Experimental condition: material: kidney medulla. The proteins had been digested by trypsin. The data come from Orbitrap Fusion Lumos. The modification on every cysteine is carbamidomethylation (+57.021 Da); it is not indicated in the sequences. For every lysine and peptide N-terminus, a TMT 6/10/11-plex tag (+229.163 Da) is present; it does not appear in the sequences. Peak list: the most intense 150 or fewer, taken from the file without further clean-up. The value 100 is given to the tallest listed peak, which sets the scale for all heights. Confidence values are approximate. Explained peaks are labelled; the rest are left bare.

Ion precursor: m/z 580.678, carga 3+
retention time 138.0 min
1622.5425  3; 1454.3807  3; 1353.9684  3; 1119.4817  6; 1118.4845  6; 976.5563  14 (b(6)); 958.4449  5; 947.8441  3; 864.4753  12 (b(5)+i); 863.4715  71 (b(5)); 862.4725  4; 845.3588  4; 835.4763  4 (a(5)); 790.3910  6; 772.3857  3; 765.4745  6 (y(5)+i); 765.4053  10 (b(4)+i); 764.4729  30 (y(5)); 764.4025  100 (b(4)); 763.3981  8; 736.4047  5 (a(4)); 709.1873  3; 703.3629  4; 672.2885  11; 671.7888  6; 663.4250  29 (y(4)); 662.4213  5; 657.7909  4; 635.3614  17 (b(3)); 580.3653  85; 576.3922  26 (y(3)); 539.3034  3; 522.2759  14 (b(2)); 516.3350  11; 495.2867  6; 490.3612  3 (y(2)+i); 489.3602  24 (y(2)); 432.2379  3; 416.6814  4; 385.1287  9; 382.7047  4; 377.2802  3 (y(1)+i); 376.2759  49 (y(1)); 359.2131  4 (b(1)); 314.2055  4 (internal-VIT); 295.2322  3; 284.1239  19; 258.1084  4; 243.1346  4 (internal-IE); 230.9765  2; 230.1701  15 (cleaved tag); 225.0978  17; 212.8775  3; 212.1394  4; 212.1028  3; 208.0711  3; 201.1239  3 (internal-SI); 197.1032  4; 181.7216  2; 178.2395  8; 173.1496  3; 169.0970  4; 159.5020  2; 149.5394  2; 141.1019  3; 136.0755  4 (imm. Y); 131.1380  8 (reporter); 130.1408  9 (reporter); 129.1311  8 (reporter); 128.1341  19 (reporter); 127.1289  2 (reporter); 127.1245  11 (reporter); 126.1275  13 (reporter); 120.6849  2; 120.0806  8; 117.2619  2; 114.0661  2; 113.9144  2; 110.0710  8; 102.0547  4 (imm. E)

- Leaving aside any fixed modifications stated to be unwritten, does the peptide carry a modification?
  Modifications to report: none.

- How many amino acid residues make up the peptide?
  Residues: 11.

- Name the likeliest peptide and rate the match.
  EYIEVITSSIK
Probability: 99%

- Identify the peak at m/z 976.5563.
  At m/z 976.5563 the ion is b(6), which denotes the first 6 residues (EYIEVI), charge 1+.

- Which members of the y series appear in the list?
  y1, y2, y3, y4 and y5.